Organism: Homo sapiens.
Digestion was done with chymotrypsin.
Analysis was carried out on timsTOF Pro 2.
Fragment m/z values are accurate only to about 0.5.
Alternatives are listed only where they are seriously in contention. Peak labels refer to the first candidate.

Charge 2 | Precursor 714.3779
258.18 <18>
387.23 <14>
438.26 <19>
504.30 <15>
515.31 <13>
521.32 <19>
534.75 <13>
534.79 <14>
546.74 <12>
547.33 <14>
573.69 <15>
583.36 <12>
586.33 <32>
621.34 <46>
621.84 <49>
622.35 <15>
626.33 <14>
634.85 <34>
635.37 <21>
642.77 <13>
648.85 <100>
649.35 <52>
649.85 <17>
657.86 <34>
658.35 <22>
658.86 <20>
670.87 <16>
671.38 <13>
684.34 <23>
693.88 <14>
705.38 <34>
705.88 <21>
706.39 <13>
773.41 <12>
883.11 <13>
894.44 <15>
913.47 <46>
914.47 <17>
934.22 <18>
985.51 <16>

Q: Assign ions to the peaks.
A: 258.18 -> b3, 387.23 -> b4, 515.31 -> b5, 521.32 -> y9 2+, 621.34 -> y11 2+, 648.85 -> b12 2+, 670.87 -> y12 2+, 684.34 -> y6, 705.38 -> p-H2O 2+, 913.47 -> y8, 914.47 -> y8 M+1

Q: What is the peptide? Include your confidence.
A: SVAEKTKEQASHL 0.99